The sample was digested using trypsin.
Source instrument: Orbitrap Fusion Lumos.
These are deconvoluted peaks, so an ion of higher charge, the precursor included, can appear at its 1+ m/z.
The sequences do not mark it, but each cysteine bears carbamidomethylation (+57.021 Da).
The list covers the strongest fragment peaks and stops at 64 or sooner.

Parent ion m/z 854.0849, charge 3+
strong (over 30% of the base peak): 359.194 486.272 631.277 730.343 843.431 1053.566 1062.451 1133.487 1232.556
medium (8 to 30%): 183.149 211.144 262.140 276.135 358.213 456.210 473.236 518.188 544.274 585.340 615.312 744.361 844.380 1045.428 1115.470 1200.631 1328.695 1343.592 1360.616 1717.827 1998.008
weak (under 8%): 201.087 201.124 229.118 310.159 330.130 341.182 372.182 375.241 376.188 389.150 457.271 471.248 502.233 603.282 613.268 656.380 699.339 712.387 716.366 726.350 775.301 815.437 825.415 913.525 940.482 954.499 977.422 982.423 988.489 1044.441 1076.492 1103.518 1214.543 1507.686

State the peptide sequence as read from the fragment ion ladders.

Precursor m/z 854.0849 at 3+ works out to 2559.233 Da neutral mass.

y ladder as read from the C-terminus, with water plus a proton (19.018) as the base:
y2 262.140: +243.122 = possibly D + K, or R + S (order not shown)
y3 359.194: +97.054 = P
y4 473.236: +114.042 = N
y5 544.274: +71.038 = A
y6 615.312: +71.038 = A
y7 730.343: +115.031 = D
y8 844.380: +114.037 = N
y 1062.451: +218.071 = possibly A + M(+15.99), or M + S (order not shown)
y 1133.487: +71.036 = A
y 1232.556: +99.069 = V
y 1360.616: +128.060 = Q
y 1507.686: +147.070 = F
y 1717.827: +210.141 = possibly L/I + P (order not shown)
From the last y ion to the whole peptide (MH+): 842.41 = a gap, not read here

b fragments, read from the N-terminus, starting with one proton (1.007):
b 502.233: +501.226 = a gap, not read here
b 631.277: +129.044 = E
b 744.361: +113.084 = L/I
b 843.431: +99.070 = V
b 940.482: +97.051 = P
b 1053.566: +113.084 = L/I
b 1200.631: +147.065 = F
b 1328.695: +128.064 = Q

These singly charged ions give only part of the sequence: <gap 501.226>ELVPLFQVA<gap 218.071>NDAANP<gap 243.122>. Mass does not tell L from I, so L stands for either.

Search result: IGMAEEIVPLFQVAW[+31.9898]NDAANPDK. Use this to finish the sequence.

IGMAE accounts for the 501.226 gap (calc. 501.226).
W[+31.9898] accounts for the 218.071 gap (calc. 218.069).
DK accounts for the 243.122 gap (calc. 243.122).
The whole peptide comes to 2559.232 Da, against 2559.233 measured.

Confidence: 90%
Annotated peaks:
mz,ion
183.149,int. PL-CO
201.087,int. AE
211.144,int. PL
262.140,y2
276.135,int. FQ
330.130,int. AEE
341.182,y3-H2O
358.213,int. PLF
359.194,y3
389.150,int. GMAE
456.210,y4-NH3
471.248,int. EEIV
473.236,y4
486.272,int. PLFQ
502.233,b5
544.274,y5
585.340,int. PLFQV
603.282,a6
613.268,b6-H2O
615.312,y6
631.277,b6
656.380,int. PLFQVA
716.366,a7
726.350,b7-H2O
730.343,y7
744.361,b7
815.437,a8
825.415,b8-H2O
843.431,b8
844.380,y8
940.482,b9
1044.441,y9-H2O
1045.428,y9-NH3
1053.566,b10
1062.451,y9
1115.470,y10-H2O
1133.487,y10
1200.631,b11
1214.543,y11-H2O
1232.556,y11
1328.695,b12
1343.592,y12-NH3
1360.616,y12
1507.686,y13
1717.827,y15